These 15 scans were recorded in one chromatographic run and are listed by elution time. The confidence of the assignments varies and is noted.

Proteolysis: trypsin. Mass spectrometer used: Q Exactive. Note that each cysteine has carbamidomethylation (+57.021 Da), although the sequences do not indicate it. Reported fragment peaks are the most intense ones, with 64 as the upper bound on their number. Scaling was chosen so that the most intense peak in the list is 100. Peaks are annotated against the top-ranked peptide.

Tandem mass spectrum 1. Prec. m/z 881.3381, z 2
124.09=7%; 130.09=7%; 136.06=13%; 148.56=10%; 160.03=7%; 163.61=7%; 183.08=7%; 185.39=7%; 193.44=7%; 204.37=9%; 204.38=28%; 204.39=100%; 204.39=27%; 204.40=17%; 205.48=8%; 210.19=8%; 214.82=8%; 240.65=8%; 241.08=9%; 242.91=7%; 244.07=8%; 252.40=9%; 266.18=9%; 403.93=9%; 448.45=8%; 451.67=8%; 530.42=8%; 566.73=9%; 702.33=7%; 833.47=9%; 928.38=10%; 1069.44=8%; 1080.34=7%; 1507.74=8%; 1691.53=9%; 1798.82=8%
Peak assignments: none made
Peptide matches: unassigned

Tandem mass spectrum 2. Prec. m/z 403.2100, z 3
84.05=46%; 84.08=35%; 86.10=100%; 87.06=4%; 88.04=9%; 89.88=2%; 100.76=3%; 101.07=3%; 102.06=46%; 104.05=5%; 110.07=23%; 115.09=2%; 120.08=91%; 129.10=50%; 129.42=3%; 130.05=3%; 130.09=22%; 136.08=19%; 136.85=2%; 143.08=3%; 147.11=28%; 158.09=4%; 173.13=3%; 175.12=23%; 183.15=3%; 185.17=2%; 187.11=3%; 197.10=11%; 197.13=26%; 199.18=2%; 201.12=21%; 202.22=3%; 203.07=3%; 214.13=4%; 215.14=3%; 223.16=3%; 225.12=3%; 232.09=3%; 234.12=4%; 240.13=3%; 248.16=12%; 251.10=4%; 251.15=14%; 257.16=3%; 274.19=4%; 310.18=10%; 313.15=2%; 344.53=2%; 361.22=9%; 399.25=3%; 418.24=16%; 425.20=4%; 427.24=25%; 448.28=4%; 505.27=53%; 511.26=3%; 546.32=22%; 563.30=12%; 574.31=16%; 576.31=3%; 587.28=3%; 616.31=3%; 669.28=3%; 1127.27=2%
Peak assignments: y1 +R (175.12); y2 +V (274.19); y3 +S (361.22); y4 +G (418.24); y5 +S (505.27); b2 +GR (214.13); b4 +VN (427.24); b5 +F (574.31); y1-NH3 (158.09); y2-NH3 (257.16); y6-H2O (616.31); b2-NH3 (197.10); a4 (399.25); a5 (546.32); int. SGS (232.09); E-H2O immonium (84.05); N immonium (87.06); E immonium (102.06); F immonium (120.08)
Peptide matches:
- GRVNFESGSVR 99%

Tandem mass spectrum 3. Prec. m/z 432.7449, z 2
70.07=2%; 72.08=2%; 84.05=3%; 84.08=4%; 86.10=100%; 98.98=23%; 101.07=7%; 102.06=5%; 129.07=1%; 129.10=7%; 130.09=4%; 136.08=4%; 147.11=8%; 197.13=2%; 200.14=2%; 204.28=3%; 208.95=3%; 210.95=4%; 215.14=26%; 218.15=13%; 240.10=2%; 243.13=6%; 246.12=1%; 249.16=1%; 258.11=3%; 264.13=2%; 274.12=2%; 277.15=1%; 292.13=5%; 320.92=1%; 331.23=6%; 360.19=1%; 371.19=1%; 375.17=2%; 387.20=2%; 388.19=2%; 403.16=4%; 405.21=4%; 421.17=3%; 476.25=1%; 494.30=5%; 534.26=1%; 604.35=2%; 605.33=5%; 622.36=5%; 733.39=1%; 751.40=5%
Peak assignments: y1 +K (147.11); y2 +A (218.15); y3 +I (331.23); y4 +Y (494.30); y5 +Q (622.36); b2 +EL (243.13); b3 +Q (371.19); b4 +Y (534.26); y1-H2O (129.10); y1-NH3 (130.09); y2-H2O (200.14); y5-NH3 (605.33); a1 (102.06); a2 (215.14); int. YI-CO (249.16); int. QY-CO (264.13); int. YI (277.15); int. QY (292.13); int. LQY (405.21); int. QYIA (476.25); E-H2O immonium (84.05); K-NH3 immonium (84.08); L/I immonium (86.10); Q immonium (101.07); Y immonium (136.08)
Peptide matches:
- ELQYIAK 65%
- LEQYIAK 20%
The order of two neighbouring residues is in doubt.

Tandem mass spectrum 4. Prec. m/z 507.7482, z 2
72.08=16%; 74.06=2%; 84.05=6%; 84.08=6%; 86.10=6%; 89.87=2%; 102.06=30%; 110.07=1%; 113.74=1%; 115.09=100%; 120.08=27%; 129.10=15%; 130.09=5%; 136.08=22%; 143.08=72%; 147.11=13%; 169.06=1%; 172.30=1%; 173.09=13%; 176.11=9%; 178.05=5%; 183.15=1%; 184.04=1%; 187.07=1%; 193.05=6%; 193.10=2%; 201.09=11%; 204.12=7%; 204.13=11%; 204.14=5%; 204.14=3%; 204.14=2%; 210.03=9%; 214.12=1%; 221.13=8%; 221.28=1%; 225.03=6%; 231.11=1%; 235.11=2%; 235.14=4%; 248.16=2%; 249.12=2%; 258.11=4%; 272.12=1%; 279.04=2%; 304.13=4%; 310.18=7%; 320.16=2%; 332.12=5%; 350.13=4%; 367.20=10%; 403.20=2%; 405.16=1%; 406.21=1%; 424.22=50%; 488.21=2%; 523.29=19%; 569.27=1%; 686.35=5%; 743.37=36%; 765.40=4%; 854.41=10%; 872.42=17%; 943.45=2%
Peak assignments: none made
Peptide matches: no reliable match

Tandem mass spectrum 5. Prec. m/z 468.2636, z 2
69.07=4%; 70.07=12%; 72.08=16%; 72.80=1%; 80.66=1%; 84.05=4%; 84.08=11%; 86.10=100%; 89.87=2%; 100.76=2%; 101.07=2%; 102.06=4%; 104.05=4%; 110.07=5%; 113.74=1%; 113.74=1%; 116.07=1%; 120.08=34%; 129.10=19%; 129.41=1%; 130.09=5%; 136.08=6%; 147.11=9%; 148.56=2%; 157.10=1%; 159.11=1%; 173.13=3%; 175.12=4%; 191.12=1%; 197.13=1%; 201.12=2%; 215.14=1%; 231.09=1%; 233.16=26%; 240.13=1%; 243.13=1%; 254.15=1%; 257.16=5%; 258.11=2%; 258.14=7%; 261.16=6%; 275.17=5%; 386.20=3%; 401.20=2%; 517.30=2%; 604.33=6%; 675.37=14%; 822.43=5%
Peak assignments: y1 +K (147.11); y2 +Q (275.17); y4 +LE (517.30); y5 +S (604.33); y6 +A (675.37); y7 +F (822.43); b2 +IF (261.16); y1-H2O (129.10); y1-NH3 (130.09); y2-H2O (257.16); y2-NH3 (258.14); y3-H2O (386.20); a2 (233.16); int. SL-CO (173.13); int. SL (201.12); int. LE-CO (215.14); int. LE (243.13); int. EQ (258.11); int. ASLE (401.20); E-H2O immonium (84.05); K-NH3 immonium (84.08); L/I immonium (86.10); Q immonium (101.07); E immonium (102.06); F immonium (120.08)
Peptide matches:
- IFASLEQK 98%

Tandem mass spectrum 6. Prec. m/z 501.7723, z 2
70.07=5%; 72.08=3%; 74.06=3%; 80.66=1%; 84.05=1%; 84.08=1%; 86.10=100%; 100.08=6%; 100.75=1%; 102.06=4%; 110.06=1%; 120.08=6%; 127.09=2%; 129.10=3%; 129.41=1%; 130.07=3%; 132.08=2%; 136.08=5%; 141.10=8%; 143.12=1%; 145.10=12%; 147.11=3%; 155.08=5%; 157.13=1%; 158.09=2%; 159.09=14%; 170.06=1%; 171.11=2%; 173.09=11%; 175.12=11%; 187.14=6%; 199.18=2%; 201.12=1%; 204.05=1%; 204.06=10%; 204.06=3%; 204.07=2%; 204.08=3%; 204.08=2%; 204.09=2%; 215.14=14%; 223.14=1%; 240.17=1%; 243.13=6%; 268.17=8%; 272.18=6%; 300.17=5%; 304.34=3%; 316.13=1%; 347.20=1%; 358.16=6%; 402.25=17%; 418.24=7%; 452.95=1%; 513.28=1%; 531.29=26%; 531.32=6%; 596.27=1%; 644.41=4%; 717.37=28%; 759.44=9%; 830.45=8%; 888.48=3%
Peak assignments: y1 +R (175.12); y4 +GGI (402.25); y5 +E (531.29); y6 +W (717.37); y7 +L (830.45); b2 +AT (173.09); y1-NH3 (158.09); y5-H2O (513.28); b2-H2O (155.08); b3-H2O (268.17); a2 (145.10); int. GI-CO (143.12); int. GI (171.11); int. TL-CO (187.14); int. TL (215.14); int. LW-CO (272.18); int. LW (300.17); int. WE (316.13); T immonium (74.06); E-H2O immonium (84.05); L/I immonium (86.10); E immonium (102.06); W immonium (159.09)
Peptide matches:
- ATLWEGGIR 95%

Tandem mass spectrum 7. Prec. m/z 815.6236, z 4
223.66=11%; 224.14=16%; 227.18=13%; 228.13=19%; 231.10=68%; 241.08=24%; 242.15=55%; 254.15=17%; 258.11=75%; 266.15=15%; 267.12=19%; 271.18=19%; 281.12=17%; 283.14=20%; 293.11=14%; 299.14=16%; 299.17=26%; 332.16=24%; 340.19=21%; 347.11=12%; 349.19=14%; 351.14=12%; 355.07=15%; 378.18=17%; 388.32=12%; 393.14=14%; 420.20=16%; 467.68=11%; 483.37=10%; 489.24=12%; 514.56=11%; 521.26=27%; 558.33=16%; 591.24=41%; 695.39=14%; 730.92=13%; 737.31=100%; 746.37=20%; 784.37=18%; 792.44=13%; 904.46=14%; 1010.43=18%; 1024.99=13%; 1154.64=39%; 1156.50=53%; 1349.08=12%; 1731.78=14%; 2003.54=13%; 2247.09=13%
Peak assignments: none made
Peptide matches: none found

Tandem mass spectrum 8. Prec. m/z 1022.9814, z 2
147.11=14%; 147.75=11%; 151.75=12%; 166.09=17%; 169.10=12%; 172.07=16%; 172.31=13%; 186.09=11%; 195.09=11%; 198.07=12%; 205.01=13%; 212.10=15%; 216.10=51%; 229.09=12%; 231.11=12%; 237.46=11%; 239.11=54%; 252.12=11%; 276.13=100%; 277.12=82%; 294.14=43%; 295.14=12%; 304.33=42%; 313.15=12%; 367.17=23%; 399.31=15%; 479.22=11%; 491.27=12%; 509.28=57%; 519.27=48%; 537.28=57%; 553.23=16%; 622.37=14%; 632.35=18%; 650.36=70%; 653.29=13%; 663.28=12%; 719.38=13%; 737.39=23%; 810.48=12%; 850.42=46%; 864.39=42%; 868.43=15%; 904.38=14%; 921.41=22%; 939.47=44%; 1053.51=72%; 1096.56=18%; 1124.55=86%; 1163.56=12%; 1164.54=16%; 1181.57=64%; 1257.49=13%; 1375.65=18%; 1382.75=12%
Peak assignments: none made
Peptide matches: unknown

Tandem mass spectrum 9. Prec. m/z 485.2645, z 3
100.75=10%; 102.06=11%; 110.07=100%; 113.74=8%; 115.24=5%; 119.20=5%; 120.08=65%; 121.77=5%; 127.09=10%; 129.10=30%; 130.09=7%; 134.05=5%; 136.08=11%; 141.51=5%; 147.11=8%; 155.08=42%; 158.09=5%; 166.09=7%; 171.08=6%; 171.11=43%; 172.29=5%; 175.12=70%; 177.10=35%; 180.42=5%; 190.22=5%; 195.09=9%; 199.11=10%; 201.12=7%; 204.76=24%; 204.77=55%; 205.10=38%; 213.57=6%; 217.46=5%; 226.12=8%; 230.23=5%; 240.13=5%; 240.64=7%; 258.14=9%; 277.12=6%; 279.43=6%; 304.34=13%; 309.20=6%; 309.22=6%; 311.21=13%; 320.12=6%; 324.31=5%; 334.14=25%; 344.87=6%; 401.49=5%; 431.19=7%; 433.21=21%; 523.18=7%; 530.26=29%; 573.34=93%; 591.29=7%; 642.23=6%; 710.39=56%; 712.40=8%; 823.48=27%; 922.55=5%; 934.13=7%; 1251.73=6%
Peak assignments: y1 +R (175.12); y5 (573.34); y6 +H (710.39); y7 +I (823.48); y8 +V (922.55); b2 +TP (199.11); y1-NH3 (158.09); a2 (171.11); int. PG-CO (127.09); int. PG (155.08); int. GF-CO (177.10); int. HG (195.09); int. GF (205.10); int. FE (277.12); int. GFE (334.14); int. PGFE (431.19); int. GFEV (433.21); int. PGFEV (530.26); E immonium (102.06); H immonium (110.07); F immonium (120.08)
Peptide matches:
- TPGFEVIHGLLDR 90%

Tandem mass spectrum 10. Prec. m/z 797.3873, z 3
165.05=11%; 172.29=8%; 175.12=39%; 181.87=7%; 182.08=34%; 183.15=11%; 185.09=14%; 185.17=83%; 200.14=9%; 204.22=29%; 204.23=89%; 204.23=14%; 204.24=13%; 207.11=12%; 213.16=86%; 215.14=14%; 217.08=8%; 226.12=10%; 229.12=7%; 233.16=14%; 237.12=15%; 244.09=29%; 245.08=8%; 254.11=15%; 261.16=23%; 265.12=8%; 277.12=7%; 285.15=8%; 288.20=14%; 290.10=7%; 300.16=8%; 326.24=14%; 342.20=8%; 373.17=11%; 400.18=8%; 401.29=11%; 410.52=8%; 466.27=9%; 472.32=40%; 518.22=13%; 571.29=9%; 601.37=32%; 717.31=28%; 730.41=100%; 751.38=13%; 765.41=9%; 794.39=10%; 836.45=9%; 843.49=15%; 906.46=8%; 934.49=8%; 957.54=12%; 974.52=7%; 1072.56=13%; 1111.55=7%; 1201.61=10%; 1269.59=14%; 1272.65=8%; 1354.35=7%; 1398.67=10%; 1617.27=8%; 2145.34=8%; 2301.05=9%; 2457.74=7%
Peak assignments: none made
Peptide matches: unassigned

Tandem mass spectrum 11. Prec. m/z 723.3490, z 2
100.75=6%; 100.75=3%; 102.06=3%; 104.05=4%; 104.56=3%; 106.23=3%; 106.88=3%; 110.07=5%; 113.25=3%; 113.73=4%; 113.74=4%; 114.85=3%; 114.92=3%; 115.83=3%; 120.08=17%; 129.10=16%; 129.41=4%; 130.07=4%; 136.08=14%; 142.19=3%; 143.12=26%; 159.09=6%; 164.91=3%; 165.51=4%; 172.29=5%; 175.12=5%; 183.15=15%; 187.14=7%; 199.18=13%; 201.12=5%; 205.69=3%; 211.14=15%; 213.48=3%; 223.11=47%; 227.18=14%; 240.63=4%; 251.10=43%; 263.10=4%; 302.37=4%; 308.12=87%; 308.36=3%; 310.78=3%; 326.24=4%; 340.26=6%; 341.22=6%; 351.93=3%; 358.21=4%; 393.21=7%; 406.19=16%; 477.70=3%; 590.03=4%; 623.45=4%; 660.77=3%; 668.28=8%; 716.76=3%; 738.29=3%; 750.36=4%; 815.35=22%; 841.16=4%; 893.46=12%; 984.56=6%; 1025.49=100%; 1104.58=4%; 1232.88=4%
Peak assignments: y1 +R (175.12); y3 +AC (406.19); y5 +FD (668.28); y6 +F (815.35); y8 +PL (1025.49); b2 +SY (251.10); b3 +G (308.12); a2 (223.11); int. IP-CO (183.15); int. IP (211.14); int. FD (263.10); int. PLF (358.21); F immonium (120.08); Y immonium (136.08)
Peptide matches:
- SYGIPLFFDACR 85%

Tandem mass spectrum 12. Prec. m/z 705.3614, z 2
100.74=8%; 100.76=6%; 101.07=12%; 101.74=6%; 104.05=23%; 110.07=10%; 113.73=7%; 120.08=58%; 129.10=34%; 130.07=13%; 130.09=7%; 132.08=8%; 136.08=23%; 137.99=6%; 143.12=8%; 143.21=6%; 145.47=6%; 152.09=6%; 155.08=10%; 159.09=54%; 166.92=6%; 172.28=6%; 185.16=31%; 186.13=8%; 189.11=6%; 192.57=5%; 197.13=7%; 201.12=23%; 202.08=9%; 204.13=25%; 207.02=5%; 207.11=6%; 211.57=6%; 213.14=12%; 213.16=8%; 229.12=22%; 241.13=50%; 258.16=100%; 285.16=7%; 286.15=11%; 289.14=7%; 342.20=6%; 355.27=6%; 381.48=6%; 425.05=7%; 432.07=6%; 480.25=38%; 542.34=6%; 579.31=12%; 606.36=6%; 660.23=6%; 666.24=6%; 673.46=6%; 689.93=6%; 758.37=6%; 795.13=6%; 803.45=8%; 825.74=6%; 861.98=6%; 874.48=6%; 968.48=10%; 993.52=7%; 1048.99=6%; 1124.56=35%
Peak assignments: y2 +GK (204.13); y4 +FE (480.25); y5 +V (579.31); y9 (993.52); y10 +M (1124.56); b2 +WV (286.15); y1-H2O (129.10); y1-NH3 (130.09); a2 (258.16); int. LV-CO (185.16); int. DL-CO (201.12); int. LV (213.16); int. DL (229.12); M immonium (104.05); F immonium (120.08); W immonium (159.09)
Peptide matches:
- WVMSDLVVFEGK 75%

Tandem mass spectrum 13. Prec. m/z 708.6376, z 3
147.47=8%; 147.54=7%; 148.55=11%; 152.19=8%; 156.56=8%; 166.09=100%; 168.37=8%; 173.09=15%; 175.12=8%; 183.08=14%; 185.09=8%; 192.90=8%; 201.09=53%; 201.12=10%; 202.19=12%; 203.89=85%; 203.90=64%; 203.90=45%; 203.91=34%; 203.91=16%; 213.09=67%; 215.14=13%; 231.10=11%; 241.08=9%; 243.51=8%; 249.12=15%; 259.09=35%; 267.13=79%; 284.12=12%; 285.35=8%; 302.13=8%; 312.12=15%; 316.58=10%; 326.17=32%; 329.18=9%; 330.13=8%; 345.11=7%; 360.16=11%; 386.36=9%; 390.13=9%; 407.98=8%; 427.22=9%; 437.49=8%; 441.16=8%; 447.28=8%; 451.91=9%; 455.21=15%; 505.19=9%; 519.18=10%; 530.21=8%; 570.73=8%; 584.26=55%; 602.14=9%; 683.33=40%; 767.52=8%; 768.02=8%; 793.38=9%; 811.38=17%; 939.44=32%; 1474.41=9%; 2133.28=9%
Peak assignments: none made
Peptide matches: unknown

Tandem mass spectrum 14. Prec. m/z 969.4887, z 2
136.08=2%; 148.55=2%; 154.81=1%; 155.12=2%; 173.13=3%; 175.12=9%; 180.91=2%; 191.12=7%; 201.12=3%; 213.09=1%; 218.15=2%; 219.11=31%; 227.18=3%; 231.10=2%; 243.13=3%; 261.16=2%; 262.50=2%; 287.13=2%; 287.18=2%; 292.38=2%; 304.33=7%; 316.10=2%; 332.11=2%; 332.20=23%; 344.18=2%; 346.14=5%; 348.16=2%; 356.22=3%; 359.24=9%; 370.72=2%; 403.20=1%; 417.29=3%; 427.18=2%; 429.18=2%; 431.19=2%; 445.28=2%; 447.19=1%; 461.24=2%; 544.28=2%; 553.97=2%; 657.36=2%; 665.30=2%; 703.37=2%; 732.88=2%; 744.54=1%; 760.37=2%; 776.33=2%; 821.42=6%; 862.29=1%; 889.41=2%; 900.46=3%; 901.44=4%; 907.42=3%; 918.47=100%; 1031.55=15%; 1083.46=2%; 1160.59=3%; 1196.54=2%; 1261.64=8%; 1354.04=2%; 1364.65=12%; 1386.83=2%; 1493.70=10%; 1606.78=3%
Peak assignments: none made
Peptide matches: none found

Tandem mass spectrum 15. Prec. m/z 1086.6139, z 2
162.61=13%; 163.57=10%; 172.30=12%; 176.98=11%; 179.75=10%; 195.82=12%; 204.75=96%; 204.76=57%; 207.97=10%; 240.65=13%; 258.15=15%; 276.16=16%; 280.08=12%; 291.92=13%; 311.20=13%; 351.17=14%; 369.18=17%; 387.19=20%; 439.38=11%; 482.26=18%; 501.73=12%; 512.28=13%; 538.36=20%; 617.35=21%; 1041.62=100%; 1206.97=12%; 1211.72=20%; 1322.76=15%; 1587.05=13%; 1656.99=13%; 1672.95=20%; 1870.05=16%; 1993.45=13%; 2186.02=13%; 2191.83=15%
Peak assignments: y2 +EK (276.16); y5 +LLD (617.35); y9 (1041.62); y11 +GI (1211.72); y15 (1672.95); b4 (387.19); y2-H2O (258.15); y12-NH3 (1322.76); b4-H2O (369.18); b5-H2O (482.26); int. PTLIL (538.36)
Peptide matches:
- ELSGLFSVQGIPTLILLDEK 90%